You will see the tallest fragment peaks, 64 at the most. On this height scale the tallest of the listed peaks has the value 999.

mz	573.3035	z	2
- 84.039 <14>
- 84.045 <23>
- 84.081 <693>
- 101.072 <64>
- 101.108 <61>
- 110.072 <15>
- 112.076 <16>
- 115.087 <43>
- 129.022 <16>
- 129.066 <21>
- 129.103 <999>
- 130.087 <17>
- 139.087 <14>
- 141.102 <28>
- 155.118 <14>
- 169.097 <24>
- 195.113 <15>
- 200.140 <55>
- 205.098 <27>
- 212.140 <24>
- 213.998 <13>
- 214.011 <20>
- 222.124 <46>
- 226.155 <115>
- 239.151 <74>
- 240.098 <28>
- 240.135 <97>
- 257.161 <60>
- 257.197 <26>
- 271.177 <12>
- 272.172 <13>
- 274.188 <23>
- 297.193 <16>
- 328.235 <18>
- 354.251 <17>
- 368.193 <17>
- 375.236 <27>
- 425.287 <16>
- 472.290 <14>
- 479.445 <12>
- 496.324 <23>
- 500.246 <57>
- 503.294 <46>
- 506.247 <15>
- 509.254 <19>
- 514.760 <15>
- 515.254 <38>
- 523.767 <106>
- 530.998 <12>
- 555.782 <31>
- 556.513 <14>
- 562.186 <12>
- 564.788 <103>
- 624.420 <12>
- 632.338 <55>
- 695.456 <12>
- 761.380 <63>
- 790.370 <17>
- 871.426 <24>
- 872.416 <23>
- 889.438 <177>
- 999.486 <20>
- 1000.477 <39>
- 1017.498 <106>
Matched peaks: 84.081 K-NH3 immonium, 889.438 y7, 1017.498 y8, 564.788 p-NH3²⁺, 240.135 b2-NH3, 239.151 b2-H2O, 101.072 Q immonium, 761.380 y6, 101.108 a1, 257.161 b2, 500.246 y8-H2O²⁺, 632.338 y5, 503.294 y4, 1000.477 y8-NH3, 375.236 y3, 871.426 y7-H2O, 84.045 E-H2O immonium, 872.416 b7, 274.188 y2, 999.486 y8-H2O, 509.254 y8²⁺, 368.193 b3-NH3, 514.760 b8²⁺, 506.247 b8-NH3²⁺
What it could be:
- KQQEEQTRV - 99%
Modified residues: none | Measured neutral mass: 1144.592 Da | Order not fixed by the main ion series: none

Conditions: Sample from Homo sapiens. Experimental condition: strain: HAP1; material: cultured cells; extract: HLA class I immunopeptides (W6/32 immunoprecipitation). No protease step here; the peptides were measured undigested. MS/MS on Q Exactive HF, fragmentation by HCD.